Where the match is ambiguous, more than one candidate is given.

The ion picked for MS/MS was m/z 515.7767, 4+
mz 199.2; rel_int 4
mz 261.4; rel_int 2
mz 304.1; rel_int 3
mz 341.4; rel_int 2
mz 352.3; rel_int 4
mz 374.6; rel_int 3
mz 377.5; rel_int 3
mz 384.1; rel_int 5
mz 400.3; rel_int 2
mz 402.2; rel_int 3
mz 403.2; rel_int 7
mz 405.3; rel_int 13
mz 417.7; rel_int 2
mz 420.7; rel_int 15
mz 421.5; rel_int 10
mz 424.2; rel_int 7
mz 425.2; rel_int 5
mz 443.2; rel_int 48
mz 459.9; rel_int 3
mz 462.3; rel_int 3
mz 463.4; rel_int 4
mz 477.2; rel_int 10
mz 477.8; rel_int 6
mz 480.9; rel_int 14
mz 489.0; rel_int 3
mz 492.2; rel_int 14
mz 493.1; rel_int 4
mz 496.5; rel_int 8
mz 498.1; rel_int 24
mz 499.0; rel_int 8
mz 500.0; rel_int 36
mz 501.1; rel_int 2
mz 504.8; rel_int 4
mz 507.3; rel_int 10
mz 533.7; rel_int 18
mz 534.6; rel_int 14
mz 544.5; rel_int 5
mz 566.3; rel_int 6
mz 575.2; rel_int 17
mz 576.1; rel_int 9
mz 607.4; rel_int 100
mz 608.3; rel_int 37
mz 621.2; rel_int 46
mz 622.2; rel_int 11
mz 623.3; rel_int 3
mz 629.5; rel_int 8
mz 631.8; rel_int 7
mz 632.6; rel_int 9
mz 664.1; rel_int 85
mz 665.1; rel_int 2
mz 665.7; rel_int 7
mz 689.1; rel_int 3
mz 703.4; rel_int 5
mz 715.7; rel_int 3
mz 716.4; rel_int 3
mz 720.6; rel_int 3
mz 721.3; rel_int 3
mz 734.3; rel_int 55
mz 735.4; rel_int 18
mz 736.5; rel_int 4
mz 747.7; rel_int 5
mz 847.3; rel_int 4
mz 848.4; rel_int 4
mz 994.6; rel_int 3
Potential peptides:
- [+229.1629]-FDELLM[+15.9949]LLHHYVER, 99%
Modified residues: a TMT 6/10/11-plex tag on the N-terminus and oxidation on M6
Formula: C92[13C]4H147N22[15N]O25S
Monoisotopic mass: 2059.0764 Da
Matched intensity: 63%
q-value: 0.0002
Observed mass: 2059.078 Da
Order not shown by the fragments: F1-D2
Identified fragments:
- y2, 304.1
- y3, 403.2
- y9(3+), 405.3
- y6(2+), 420.7
- y10(3+), 443.2
- y7(2+), 477.2
- y11(3+), 480.9
- b2, 492.2
- b2+i, 493.1
- y8(2+), 533.7
- y4, 566.3
- y9(2+), 607.4
- b3, 621.2
- b3+i, 622.2
- b13(3+), 629.5
- y10(2+), 664.1
- y5, 703.4
- b4-H2O, 716.4
- y11(2+), 720.6
- b4, 734.3
- b4+i, 735.4
- b5, 847.3
- b6, 994.6

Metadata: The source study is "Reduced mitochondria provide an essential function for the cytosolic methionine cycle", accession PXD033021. The sample under study is from Paratrimastix pyriformis. Recorded for this sample: material: cells; tmt channels: differential centrifugation subcellular fractions (LOPIT). The proteins underwent trypsin digestion. Instrument and fragmentation method: Orbitrap Fusion, CID. Fragment masses are of low resolution, good to about 0.5 m/z.